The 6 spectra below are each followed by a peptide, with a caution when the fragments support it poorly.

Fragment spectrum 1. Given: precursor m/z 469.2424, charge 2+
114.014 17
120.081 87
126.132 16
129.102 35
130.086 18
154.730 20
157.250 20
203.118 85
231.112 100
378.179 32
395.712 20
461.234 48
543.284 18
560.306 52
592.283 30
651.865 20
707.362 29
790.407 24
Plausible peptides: no peptide assigned

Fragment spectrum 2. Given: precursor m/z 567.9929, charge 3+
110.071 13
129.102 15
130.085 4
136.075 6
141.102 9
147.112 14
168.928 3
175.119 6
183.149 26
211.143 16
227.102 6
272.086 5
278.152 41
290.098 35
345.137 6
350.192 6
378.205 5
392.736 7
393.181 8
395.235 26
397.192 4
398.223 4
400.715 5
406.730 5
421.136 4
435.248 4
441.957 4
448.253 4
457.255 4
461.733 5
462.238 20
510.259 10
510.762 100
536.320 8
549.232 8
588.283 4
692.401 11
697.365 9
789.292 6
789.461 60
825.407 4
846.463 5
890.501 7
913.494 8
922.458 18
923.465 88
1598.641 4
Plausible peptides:
- KKQE[Carbamidomethyl]QLTPGVVYVR 40%
- KK[Carbamidomethyl]QEQLTPGVVYVR 30%
- another sequence or form 30%
Ions assigned (first sequence):
129.102  b2++
136.075  Y immonium
175.119  y1
350.192  b5++
395.235  y7++
398.223  b6-NH3++
406.730  b6++
448.253  b7-H2O++
457.255  b7++
536.320  y4
692.401  y6
789.461  y7
890.501  y8
913.494  b7

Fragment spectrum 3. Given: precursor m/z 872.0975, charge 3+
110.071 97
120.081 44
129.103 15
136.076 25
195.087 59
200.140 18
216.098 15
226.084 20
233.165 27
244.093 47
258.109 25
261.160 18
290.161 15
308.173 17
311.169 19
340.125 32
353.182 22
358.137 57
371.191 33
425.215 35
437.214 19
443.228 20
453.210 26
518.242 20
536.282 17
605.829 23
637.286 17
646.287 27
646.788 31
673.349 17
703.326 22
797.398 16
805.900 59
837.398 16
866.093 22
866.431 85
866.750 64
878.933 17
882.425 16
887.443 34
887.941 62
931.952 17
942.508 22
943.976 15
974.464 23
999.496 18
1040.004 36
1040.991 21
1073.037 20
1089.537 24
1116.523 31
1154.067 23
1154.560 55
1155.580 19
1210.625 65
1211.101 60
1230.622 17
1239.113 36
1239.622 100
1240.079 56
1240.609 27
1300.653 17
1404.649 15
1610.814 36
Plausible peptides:
- HGLEVSEMAVSELPGNPNAVWTVR and a sodium ion in place of a proton (+21.982 Da), position not fixed by the fragments 40%
- another sequence or form 60%
Ions assigned:
110.071  H immonium
195.087  b2
290.161  b3-H2O
308.173  b3
437.214  b4
518.242  b10-H2O++
536.282  b5
605.829  y11++
637.286  b12-H2O++
646.287  b12++
646.788  b12++ 13C
866.093  prec-H2O+++
866.431  y16++
931.952  y17++
942.508  y8
1040.004  y19++
1089.537  y20++
1154.067  y21++
1154.560  y21++ 13C
1210.625  y11
1239.113  y23++
1239.622  y23++ 13C
1404.649  b13

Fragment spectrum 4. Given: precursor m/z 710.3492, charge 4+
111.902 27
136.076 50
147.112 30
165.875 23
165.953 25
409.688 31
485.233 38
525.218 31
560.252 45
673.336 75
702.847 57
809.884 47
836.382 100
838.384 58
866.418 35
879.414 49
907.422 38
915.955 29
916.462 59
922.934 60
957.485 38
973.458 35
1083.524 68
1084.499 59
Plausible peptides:
- KDGQMLPGEDEPLHALVTAN[Deamidated]TMENVK 45%
- KDGQMLPGEDEPLHALVTANTMEN[Deamidated]VK 40%
- another sequence or form 15%
Ions assigned (first sequence):
147.112  y1
409.688  y7-H2O++
560.252  b5
673.336  b6
809.884  b15++
836.382  y7
866.418  b16++
907.422  y8
915.955  b17++
916.462  b17++ 13C
957.485  b18-H2O++
1083.524  y20++

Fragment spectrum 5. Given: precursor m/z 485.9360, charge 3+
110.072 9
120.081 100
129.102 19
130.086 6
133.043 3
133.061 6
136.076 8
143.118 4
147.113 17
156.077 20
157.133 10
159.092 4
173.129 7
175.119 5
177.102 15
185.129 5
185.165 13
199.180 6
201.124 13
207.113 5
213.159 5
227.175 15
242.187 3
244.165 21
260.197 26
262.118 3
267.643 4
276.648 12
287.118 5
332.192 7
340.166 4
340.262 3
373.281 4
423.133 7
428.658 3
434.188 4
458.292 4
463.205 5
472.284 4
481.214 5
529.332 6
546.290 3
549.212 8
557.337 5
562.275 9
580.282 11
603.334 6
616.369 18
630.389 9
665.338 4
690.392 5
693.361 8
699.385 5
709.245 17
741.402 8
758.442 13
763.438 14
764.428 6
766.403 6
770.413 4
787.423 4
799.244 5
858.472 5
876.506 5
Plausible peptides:
- GGHQTVLFSATLPK 99%
Precursor error: -1.4 ppm; Backbone bonds with an ion: 8 of 13; Termini: one end was not made by the enzyme
Ions assigned:
110.072  H immonium
120.081  F immonium
129.102  y1-H2O
130.086  y1-NH3
147.113  y1
244.165  y2
458.292  y4
463.205  b5-H2O
481.214  b5
529.332  y5
562.275  b6-H2O
580.282  b6
616.369  y6
693.361  b7
763.438  y7
876.506  y8

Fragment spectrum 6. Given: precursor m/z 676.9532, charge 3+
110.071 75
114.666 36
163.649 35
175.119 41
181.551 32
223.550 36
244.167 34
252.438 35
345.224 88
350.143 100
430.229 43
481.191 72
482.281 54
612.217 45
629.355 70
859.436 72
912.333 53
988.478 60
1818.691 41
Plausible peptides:
- [Glu->pyro-Glu]-ETHMMGNEEETEFHGLR 60%
- another sequence or form 40%
Ions assigned:
110.071  H immonium
175.119  y1
345.224  y3
350.143  b3
430.229  y7++
481.191  b4
482.281  y4
612.217  b5
629.355  y5
859.436  y7
912.333  b8
988.478  y8

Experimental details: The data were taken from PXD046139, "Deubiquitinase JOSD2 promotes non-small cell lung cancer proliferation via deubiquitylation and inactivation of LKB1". Taxonomy: Homo sapiens. The study asks how the deubiquitinase JOSD2 promotes non-small cell lung cancer growth, and it identifies LKB1 as a substrate whose kinase activity JOSD2 suppresses. Recorded for this sample: material: cell lysate affinity pull-down. Proteolytic enzyme: trypsin. MS instrument: Q Exactive Plus | fragmentation: HCD.